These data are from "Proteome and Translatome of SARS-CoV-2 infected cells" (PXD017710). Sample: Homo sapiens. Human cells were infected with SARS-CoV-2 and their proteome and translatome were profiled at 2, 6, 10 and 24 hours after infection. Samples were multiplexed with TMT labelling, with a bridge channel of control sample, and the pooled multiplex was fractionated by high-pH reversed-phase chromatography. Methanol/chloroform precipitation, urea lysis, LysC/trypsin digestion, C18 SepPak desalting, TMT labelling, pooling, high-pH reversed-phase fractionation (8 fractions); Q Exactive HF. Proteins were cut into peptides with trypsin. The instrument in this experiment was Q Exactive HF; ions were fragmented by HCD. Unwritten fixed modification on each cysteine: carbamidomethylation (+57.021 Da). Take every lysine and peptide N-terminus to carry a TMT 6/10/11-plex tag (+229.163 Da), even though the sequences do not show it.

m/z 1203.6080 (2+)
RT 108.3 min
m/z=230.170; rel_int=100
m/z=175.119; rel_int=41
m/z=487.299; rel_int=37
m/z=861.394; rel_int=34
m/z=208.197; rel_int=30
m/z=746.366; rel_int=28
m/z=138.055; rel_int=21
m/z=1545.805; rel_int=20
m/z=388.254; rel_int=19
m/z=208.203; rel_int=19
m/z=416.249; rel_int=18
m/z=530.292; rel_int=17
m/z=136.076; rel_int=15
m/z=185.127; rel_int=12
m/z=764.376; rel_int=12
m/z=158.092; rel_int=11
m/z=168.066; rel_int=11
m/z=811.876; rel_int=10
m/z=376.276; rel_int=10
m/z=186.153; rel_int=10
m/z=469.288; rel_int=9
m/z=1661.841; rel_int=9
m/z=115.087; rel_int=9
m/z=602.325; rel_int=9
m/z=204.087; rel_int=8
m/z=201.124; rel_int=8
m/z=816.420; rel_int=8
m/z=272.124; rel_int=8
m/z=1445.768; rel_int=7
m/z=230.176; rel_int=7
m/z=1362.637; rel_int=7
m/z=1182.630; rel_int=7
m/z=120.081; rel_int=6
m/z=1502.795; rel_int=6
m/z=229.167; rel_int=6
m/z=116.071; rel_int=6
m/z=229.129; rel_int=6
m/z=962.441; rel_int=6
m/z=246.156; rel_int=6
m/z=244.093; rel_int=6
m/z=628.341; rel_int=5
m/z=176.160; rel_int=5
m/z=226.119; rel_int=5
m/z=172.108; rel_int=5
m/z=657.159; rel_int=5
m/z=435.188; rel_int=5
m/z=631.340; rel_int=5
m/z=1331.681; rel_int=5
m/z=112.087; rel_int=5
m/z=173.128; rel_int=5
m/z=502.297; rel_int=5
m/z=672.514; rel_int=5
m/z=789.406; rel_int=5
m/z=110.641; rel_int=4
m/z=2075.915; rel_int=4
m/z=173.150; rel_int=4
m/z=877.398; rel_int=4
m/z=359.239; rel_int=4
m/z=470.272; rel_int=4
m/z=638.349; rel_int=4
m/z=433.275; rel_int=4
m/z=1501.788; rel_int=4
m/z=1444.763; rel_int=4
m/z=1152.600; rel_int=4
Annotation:
230.17  whole tag
175.12  y1
487.30  y4
861.39  b5
746.37  b4
1545.81  y14
388.25  a1
416.25  b1
530.29  b2
158.09  y1-NH3
469.29  y4-H2O
602.33  y5
1445.77  y13+i
1362.64  b10
229.13  y2-NH3
962.44  b6
246.16  y2
631.34  b3
1331.68  y12
112.09  imm. R-NH3
502.30  a2
359.24  y3
470.27  y4-NH3
1444.76  y13
First choice: WNTDN[Deamidated]TLGTEITVEDQLAR (0.99)
Share of listed intensity explained: 56%
Cleavages seen: 13 of 18
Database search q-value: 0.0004
Protein's organism: Homo sapiens